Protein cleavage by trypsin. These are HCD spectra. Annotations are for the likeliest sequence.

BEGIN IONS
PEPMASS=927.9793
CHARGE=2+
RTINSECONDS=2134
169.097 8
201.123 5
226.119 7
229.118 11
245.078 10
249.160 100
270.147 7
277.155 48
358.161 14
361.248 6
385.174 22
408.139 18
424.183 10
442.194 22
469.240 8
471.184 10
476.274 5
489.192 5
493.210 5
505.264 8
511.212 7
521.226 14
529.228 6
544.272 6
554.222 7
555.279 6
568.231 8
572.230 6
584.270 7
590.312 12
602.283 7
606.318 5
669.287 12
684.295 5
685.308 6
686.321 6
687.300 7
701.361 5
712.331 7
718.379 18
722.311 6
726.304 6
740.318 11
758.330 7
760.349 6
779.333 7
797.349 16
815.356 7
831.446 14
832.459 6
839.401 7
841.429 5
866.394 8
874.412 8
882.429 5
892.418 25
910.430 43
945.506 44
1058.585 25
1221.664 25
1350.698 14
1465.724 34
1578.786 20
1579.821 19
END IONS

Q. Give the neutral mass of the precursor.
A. With 1.00728 as the proton mass, (m/z − 1.00728) × 2 = 1853.944 Da.

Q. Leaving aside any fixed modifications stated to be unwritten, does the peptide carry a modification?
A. No, none.

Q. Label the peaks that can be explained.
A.
y_3 +TIK 361.25
y_4 +D 476.27
y_5 +N 590.31
y_6 +Q 718.38
y_7 +I 831.45
y_8 +N 945.51
y_9 +I 1058.59
y_10 +Y 1221.66
y_11 +E 1350.70
y_12 +D 1465.72
y_13 +I 1578.79
b_2 +YI 277.16
b_4 +ID 505.26
a_2 249.16
int(ID-28) 201.12
int(ID) 229.12
int(DE) 245.08
int(IDE) 358.16
int(DEY) 408.14
int(IDEY) 521.23

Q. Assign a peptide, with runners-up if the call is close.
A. YIIDEYINIQNDTIK, high

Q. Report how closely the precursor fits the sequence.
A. Calculated m/z: 927.9778; error: +1.6 ppm.

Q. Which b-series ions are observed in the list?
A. b2 and b4.

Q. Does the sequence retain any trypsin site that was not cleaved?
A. Count: 0.

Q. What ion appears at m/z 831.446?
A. At m/z 831.446: y_7, corresponding to the last 7 residues (IQNDTIK), charge 1+.